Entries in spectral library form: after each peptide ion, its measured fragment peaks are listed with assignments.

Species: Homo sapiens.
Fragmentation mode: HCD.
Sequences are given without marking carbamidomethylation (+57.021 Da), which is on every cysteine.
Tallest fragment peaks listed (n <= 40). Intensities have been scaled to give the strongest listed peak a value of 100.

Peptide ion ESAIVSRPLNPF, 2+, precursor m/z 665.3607
<pre>
120.081 <2> "Imm-F"
126.055 <5>
157.133 <9>
171.076 <3>
181.061 <9>
183.148 <3> "internal PL-CO"
189.087 <2> "a2"
199.071 <16> "b2-H2O"
211.143 <3> "internal PL"
217.081 <3> "b2"
217.133 <2>
224.103 <18>
252.097 <5>
263.138 <100> "y2"
270.108 <29> "b3-H2O"
288.118 <22> "b3"
325.187 <13> "internal PLN"
343.127 <6>
343.208 <3> "internal VSR"
355.196 <22>
360.155 <2> "y3-NH3"
373.206 <5> "a4"
377.180 <2> "y3"
383.192 <12> "b4-H2O"
401.203 <6> "b4"
482.260 <2> "b5-H2O"
587.314 <3>
667.386 <7>
725.400 <7> "b7-H2O"
743.407 <13> "b7"
780.469 <2>
830.450 <34> "y7"
851.511 <2>
912.501 <5>
925.544 <3>
929.517 <45> "y8"
1039.590 <2> "a10"
1042.601 <8> "y9"
1049.565 <12> "b10-H2O"
1067.579 <21> "b10"
</pre>
ID confidence: 99%

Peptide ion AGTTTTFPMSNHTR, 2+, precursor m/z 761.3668
<pre>
120.082 <2> "Imm-F"
159.078 <2> "internal GT"
185.094 <9>
212.105 <4> "b3-H2O"
224.105 <2>
230.116 <4> "b3"
268.131 <5>
286.141 <3>
295.143 <5>
313.027 <2>
313.153 <10> "b4-H2O"
332.165 <2>
351.168 <2>
378.182 <5>
396.191 <7>
414.203 <4> "b5-H2O"
421.704 <5> "y7^2"
460.226 <4>
479.229 <8>
497.240 <10>
515.252 <6> "b6-H2O"
600.283 <2>
614.303 <8> "y5"
618.291 <2>
626.296 <6>
644.308 <10>
647.314 <2>
662.322 <5> "b7-H2O"
743.353 <5>
745.346 <5> "y6"
824.394 <4> "y7-H2O"
825.382 <7> "y7-NH3"
842.402 <100> "y7"
972.452 <2> "y8-NH3"
989.472 <36> "y8"
1090.521 <24> "y9"
1174.556 <2>
1191.563 <13> "y10"
1192.586 <9>
1292.611 <4> "y11"
</pre>
ID confidence: 99%

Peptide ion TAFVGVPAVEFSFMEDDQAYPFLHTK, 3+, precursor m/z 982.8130
<pre>
120.082 <100> "Imm-F"
145.098 <34> "a2"
169.099 <37> "internal PA"
173.094 <57> "b2"
219.151 <34> "internal FV-CO"
247.146 <27> "internal FV"
268.168 <29> "internal VPA"
275.141 <30>
304.168 <32> "internal FVG"
311.174 <12>
320.163 <90> "b3"
329.184 <13>
367.210 <11> "y3-H2O"
374.211 <14>
375.243 <17>
385.224 <32> "y3"
391.237 <11> "a4"
397.212 <38> "internal PAVE"
419.232 <12> "b4"
448.259 <15> "a5"
458.243 <37> "b5-H2O"
476.254 <32> "b5"
498.309 <12> "y4"
544.281 <19> "y9-NH3^2"
547.330 <10> "a6"
557.313 <18> "b6-H2O"
575.324 <18> "b6"
613.303 <10>
631.314 <11> "internal PAVEFS"
724.420 <12> "y6-H2O"
742.431 <98> "y6"
905.495 <25> "y7"
976.531 <13> "y8"
1186.562 <36> "y20^2"
1187.062 <60> "y20^2 iso1"
1219.620 <11> "y10"
1334.650 <13> "y11"
1463.694 <14> "y12"
1594.740 <13> "y13"
1828.838 <11> "y15"
</pre>
ID confidence: 99%

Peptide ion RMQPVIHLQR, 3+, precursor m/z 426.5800
<pre>
110.071 <31> "Imm-H"
136.076 <6>
157.134 <13>
169.133 <14> "internal PV-CO"
175.119 <21> "y1"
197.128 <3> "internal PV"
208.607 <4> "b3^2"
223.155 <6> "internal IH-CO"
242.150 <5> "internal LQ"
251.150 <15> "internal IH"
257.134 <7> "b4^2"
277.164 <34> "y4^2"
284.158 <3>
286.151 <6> "y2-NH3"
288.148 <11> "b2"
292.670 <15>
303.177 <12> "y2"
333.705 <4> "y5^2"
361.197 <6>
364.234 <3> "internal IHL"
381.224 <3>
388.212 <8> "a3"
399.180 <8> "b3-NH3"
399.234 <4> "y3-NH3"
416.207 <100> "b3"
416.262 <48> "y3"
418.205 <5>
432.242 <3>
513.260 <3> "b4"
536.294 <6> "y4-NH3"
553.320 <58> "y4"
567.304 <3>
584.334 <23> "a5"
595.305 <5> "b5-NH3"
612.329 <38> "b5"
666.411 <33> "y5"
687.397 <3>
697.416 <23> "a6"
725.412 <25> "b6"
862.519 <4> "y7"
</pre>
ID confidence: 99%